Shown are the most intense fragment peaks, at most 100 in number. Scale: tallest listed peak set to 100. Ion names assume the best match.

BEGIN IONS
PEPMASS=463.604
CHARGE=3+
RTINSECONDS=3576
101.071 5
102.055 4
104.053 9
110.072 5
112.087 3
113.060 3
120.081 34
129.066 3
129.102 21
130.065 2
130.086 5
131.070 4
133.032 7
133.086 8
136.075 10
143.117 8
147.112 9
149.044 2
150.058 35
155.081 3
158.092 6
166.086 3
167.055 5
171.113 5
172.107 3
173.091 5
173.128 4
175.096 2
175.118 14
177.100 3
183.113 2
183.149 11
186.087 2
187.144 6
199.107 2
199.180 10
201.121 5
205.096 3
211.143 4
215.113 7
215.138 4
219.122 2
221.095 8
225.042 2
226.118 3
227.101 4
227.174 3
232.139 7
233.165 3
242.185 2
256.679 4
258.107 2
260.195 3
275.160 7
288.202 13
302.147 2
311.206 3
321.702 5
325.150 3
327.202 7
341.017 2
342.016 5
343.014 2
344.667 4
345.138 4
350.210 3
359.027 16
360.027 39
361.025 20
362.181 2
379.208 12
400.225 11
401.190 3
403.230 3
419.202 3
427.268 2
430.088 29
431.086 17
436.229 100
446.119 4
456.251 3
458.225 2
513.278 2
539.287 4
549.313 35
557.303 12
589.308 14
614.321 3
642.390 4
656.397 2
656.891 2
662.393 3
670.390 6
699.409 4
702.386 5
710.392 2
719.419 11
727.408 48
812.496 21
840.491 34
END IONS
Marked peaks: 175.118 -> y1 +R, 232.139 -> y2 +G, 379.208 -> y3 +F, 436.229 -> y4 +G, 549.313 -> y5 +I, 275.160 -> y5^2, 662.393 -> y6 +L, 719.419 -> y7 +G, 456.251 -> b4, 557.303 -> b5 +T, 670.390 -> b6 +L, 727.408 -> b7 +G, 840.491 -> b8 +L, 158.092 -> y1-NH3, 215.113 -> y2-NH3, 362.181 -> y3-NH3, 419.202 -> y4-NH3, 702.386 -> y7-NH3, 539.287 -> b5-H2O, 642.390 -> a6, 699.409 -> a7, 812.496 -> a8, 143.117 -> int(LG-CO), 171.113 -> int(LG), 177.100 -> int(GF-CO), 187.144 -> int(TL-CO), 199.180 -> int(LI-CO), 205.096 -> int(GF), 215.138 -> int(TL), 227.174 -> int(LI), 102.055 -> immonium E, 112.087 -> immonium R-NH3, 120.081 -> immonium F
Best candidate: IRGETLGLIGFGR 99%
Molecular formula: C62H105N19O17 | Share of listed intensity explained: 49% | Cleavages seen: 9 of 12 | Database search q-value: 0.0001 | From protein: C-terminal-binding protein 2 (CTBP2, P56545) | Taxon: Homo sapiens | Observed mass: 1387.790 Da | Order not fixed by the main ion series: I1-E4

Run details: Derived from Homo sapiens. Recorded for this sample: strain: HEK293; material: cell lysate; extract: GFP-Trap affinity pull-down. Cleaved with trypsin. The instrument was Q Exactive HF-X, and the fragmentation method was HCD.